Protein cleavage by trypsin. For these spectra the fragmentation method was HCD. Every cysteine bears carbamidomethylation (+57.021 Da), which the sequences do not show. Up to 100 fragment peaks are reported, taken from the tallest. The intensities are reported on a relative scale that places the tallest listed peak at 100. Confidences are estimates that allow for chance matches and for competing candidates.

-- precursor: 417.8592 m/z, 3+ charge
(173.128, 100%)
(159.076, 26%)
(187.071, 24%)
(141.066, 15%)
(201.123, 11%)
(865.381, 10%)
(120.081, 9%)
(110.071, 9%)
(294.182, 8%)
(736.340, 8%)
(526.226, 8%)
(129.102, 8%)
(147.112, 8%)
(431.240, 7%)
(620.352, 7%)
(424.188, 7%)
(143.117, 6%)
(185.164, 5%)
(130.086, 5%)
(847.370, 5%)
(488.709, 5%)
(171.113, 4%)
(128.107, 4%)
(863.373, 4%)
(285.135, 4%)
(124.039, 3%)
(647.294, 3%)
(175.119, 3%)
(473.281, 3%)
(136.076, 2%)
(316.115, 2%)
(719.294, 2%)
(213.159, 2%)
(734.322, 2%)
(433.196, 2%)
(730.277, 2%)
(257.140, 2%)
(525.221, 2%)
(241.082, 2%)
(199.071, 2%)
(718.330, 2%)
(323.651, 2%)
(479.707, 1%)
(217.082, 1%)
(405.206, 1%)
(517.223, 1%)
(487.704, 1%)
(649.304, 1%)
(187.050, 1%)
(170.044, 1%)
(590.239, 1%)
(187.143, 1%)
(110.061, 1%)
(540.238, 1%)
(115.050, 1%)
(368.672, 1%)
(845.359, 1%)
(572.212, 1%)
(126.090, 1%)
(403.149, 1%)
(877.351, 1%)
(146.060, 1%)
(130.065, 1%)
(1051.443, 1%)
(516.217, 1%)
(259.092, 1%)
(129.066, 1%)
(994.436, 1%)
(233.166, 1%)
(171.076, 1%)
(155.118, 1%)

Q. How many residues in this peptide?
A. Residue count: 10.

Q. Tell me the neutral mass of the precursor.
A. M = (m/z − 1.00728) × 3 = 1250.556 Da.

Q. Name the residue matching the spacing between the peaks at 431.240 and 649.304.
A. Gap of 218.064 observed, consistent with residue mass 218.069 for tryptophan (W) with dioxidation.

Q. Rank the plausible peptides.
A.
1. SLGEESW[Dioxidation]HFK (prob. 0.90)

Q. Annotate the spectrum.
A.
mz,ion
110.071,imm. H
120.081,imm. F
129.102,y1-H2O
130.086,y1-NH3
143.117,LG-CO internal
147.112,y1
159.076,GE-CO internal
171.113,LG internal
173.128,a2
187.071,GE internal
199.071,ES-H2O internal
201.123,b2
217.082,ES internal
241.082,EE-H2O internal
257.140,HF-CO internal
259.092,EE internal
285.135,HF internal
294.182,y2
316.115,GEE internal
368.672,y5++
424.188,y6-H2O++
431.240,y3
433.196,y6++
488.709,y7-H2O++
517.223,y8-H2O++
526.226,y8++
572.212,ESW[Dioxidation]H internal
590.239,SW[Dioxidation]HF internal
649.304,y4
718.330,y5-H2O
736.340,y5
847.370,y6-H2O
865.381,y6
994.436,y7
1051.443,y8

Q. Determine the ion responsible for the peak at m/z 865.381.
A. The peak at m/z 865.381 belongs to y6, i.e. the last 6 residues (ESWHFK), charge 1+.